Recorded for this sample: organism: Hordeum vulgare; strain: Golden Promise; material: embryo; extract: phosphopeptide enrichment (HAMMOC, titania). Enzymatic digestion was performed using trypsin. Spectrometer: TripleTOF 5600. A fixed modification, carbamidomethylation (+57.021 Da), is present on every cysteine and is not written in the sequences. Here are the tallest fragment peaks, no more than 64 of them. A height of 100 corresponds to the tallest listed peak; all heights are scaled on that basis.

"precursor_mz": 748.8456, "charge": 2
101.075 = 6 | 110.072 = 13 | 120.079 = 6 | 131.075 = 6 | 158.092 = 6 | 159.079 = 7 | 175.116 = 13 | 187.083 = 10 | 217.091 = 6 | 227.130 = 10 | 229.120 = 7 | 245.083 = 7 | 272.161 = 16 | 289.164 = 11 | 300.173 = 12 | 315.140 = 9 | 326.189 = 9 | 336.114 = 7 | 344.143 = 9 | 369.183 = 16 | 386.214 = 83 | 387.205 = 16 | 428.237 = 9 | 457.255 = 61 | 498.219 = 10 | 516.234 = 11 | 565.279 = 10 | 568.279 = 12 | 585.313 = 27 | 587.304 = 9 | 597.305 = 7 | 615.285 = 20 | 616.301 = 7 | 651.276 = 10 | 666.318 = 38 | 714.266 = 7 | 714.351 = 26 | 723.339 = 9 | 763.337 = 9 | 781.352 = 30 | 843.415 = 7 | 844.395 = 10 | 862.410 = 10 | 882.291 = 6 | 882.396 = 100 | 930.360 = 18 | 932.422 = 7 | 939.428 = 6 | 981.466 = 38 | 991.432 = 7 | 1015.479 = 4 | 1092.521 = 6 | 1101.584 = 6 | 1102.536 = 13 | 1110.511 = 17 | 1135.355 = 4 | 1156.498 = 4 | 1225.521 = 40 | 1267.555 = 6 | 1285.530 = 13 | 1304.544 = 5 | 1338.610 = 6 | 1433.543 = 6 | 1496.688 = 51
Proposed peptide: SALDEVTDTGAFDR 0.99
Modifications: none | Formula: C62H97N17O26 | Monoisotopic mass: 1495.6791 Da | Precursor mass error: -1.6 ppm | Share of listed intensity explained: 45% | Backbone bonds with an ion: 9 of 13
Peak annotations: 882.396: y8 | 1496.688: precursor | 1225.521: y11 | 981.466: y9 | 666.318: y6 | 781.352: y7 | 1110.511: y10 | 272.161: b3 | 369.183: b4-H2O | 175.116: y1 | 516.234: b5 | 565.279: y5 | 498.219: b5-H2O | 763.337: y7-H2O | 344.143: internal DEV | 159.079: b2 | 932.422: b9 | 1338.610: y12 | 120.079: Imm-F | 158.092: y1-NH3 | 1304.544: b13-H2O